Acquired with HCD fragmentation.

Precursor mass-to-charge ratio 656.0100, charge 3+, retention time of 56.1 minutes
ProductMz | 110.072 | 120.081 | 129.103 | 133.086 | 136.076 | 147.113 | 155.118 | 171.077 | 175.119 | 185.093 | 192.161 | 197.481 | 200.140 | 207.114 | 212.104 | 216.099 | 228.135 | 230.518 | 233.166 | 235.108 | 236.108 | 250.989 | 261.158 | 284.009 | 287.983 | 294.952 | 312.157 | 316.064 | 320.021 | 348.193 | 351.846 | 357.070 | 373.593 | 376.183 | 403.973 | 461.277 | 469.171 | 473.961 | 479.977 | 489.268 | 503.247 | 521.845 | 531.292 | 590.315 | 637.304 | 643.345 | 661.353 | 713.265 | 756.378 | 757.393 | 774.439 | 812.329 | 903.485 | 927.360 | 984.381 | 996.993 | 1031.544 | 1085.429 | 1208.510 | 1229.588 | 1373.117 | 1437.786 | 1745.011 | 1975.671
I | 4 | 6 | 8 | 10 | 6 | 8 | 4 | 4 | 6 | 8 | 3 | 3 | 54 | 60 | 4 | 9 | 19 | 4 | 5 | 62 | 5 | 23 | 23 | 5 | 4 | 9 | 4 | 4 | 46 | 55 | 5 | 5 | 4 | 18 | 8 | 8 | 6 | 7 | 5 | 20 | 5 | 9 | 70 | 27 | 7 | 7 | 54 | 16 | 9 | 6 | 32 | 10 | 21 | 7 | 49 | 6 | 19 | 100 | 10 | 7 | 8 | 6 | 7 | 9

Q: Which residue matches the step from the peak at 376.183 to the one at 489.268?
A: It works out to 113.085, which fits leucine or isoleucine (L/I) (residue mass 113.084).

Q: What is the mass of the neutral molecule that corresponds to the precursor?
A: A neutral mass of 1965.008 Da follows from (m/z − 1.00728) × 3.

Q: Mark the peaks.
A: 147.113: y1+ +K | 261.158: y2+ +N | 376.183: y3+ +D | 489.268: y4+ +L | 590.315: y5+ +T | 661.353: y6+ +A | 774.439: y7+ +I | 903.485: y8+ +E | 1031.544: y9+ +Q | 235.108: b2+ +SF | 348.193: b3+ +L | 461.277: b4+ +L | 129.103: y1-H2O+ | 643.345: y6-H2O+ | 207.114: a2+ | 216.099: internal-SQ | 120.081: immonium F

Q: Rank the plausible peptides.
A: SFLLSTASQQEIATLDNK
Conf.: almost certain

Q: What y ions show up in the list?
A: y1, y2, y3, y4, y5, y6, y7, y8 and y9.

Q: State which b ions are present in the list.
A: b2, b3 and b4.

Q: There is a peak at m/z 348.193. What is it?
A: The ion b3+ accounts for m/z 348.193: the first 3 residues (SFL), charge 1+.

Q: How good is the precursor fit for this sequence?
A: m/z calculated: 656.0091. Resulting error: +1.4 ppm.